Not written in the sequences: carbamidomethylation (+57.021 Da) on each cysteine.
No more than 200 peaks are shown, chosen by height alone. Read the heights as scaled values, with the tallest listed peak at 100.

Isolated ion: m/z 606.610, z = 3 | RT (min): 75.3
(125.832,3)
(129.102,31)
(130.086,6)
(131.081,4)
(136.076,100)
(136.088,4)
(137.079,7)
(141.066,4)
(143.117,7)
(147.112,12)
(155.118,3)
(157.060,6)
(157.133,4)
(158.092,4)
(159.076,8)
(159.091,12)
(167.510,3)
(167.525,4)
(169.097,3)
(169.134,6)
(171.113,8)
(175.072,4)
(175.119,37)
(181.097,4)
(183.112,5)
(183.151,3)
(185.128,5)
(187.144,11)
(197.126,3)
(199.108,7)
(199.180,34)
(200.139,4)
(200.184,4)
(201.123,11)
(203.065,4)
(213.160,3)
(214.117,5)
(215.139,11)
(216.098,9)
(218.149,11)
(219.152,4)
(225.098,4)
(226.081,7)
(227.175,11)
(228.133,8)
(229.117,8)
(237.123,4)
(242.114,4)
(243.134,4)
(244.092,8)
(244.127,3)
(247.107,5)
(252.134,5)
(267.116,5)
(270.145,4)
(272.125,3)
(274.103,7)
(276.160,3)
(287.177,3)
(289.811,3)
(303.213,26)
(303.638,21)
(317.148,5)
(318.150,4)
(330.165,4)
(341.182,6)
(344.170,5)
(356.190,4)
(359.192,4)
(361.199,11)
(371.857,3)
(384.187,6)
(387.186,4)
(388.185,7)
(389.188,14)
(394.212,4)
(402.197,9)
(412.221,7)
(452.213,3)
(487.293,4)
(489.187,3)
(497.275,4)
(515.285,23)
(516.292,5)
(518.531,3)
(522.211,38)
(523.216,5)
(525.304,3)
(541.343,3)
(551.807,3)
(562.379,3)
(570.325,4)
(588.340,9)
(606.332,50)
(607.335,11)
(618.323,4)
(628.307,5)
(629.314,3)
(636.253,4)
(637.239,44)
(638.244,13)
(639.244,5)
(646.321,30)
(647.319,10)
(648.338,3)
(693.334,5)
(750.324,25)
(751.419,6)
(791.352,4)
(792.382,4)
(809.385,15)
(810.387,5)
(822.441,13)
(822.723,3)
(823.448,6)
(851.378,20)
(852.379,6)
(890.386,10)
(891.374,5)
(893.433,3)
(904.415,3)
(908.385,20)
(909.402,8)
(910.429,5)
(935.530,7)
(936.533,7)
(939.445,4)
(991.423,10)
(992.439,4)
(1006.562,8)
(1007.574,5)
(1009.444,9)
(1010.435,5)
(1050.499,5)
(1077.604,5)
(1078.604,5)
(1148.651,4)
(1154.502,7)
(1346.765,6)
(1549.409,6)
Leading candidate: no reliable match

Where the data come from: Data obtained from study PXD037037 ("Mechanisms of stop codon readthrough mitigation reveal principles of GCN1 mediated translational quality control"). Organisms in this study: Caenorhabditis elegans and Homo sapiens. enzyme=trypsin. Tandem mass spectra were obtained on Q Exactive HF by means of HCD fragmentation.